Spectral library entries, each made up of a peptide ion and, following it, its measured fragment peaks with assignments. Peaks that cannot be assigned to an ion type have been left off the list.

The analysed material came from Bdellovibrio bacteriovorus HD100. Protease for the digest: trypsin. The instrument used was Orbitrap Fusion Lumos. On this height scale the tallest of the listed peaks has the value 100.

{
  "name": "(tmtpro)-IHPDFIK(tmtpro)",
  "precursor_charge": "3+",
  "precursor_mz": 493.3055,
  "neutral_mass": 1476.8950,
  "mz": [110.071,213.086,278.182,305.214,360.155,384.221,390.304,418.298,451.320,457.756,462.279,527.363,555.356,564.403,711.471,826.499,923.550],
  "intensity": [29,29,17,36,22,67,25,100,98,13,11,18,59,24,26,22,10],
  "label": ["imm. H","int. PD","b2^2+","tag ion","int. PDF","b4^2+","a1","b1","y1","b5^2+","y5^2+","a2","b2","y2","y3","y4","y5"]
}
Estimated probability: 95%

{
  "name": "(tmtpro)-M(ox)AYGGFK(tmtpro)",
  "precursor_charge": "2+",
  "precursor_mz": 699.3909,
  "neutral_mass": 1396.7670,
  "mz": [305.214,451.320,452.250,459.288,523.286,598.389,622.351,655.408,667.391,679.372,686.350,712.431,800.400,875.494,883.463,946.529],
  "intensity": [7,12,7,7,3,5,7,7,100,5,3,16,1,9,5,10],
  "label": ["tag ion","y1","b1","b2-CH4SO","b2","y2","b3-CH4SO","y3","precursor-CH4SO^2+","b4-CH4SO","b3","y4","b5","y5","b6-CH4SO","y6"]
}
Estimated probability: 99%

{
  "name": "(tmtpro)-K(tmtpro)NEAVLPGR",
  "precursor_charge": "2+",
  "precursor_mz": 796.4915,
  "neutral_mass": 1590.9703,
  "mz": [305.214,312.167,329.193,442.277,526.323,541.344,575.857,612.382,632.399,737.519,741.425,787.489,787.979,855.471,980.600,1051.638,1150.705,1263.793],
  "intensity": [18,29,84,34,22,11,66,71,100,22,11,19,51,19,20,19,54,50],
  "label": ["tag ion","y3-NH3","y3","y4","b4^2+","y5","b5^2+","y6","b6^2+","b1","y7","precursor-H2O^2+","precursor-NH3^2+","y8","b3","b4","b5","b6"]
}
Estimated probability: 99%

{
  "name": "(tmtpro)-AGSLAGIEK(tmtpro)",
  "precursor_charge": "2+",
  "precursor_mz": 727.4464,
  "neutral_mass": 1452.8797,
  "mz": [305.213,348.256,376.250,433.272,451.319,492.309,520.303,580.361,605.390,633.386,686.417,693.443,704.425,750.466,761.446,821.503,846.537,874.530,934.586,1003.573,1078.642],
  "intensity": [46,18,45,18,100,6,50,67,29,55,14,16,61,65,56,55,14,52,17,47,37],
  "label": ["tag ion","a1","b1","b2","y1","a3","b3","y2","a4","b4","b5-H2O","y3","b5","y4","b6","y5","a7","b7","y6","b8","y8"]
}
Estimated probability: 99%

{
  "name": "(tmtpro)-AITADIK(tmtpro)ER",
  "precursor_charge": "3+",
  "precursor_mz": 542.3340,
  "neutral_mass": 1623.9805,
  "mz": [287.133,288.117,305.212,348.256,376.251,425.277,489.335,568.831,572.366,590.381,625.370,661.421,776.446,849.543,889.522,964.566,1035.615,1136.657,1249.736],
  "intensity": [5,5,14,5,29,100,24,8,5,7,15,24,69,10,4,10,17,38,18],
  "label": ["y2-NH3","int. TAD","tag ion","a1","b1","y4^2+","b2","y7^2+","b3-H2O","b3","y8^2+","b4","b5","y4","b6","y5","y6","y7","y8"]
}
Estimated probability: 99%

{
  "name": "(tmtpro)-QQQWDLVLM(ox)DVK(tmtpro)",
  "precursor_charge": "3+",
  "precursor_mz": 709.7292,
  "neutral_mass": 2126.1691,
  "mz": [159.091,261.126,263.069,302.113,305.213,376.153,433.271,451.318,550.388,561.329,665.414,688.397,689.387,748.447,812.454,861.533,875.465,925.535,990.492,1103.576,1202.647],
  "intensity": [18,7,13,24,14,19,39,100,39,30,55,6,87,20,17,19,10,16,82,41,16],
  "label": ["imm. W","int. LM(ox)","int. M(ox)D","int. WD","tag ion","int. LM(ox)D","b1","y1","y2","b2","y3","precursor-CH4SO^3+","b3","y4-CH4SO","y4","y5-CH4SO","b4","y5","b5","b6","b7"]
}
Estimated probability: 99%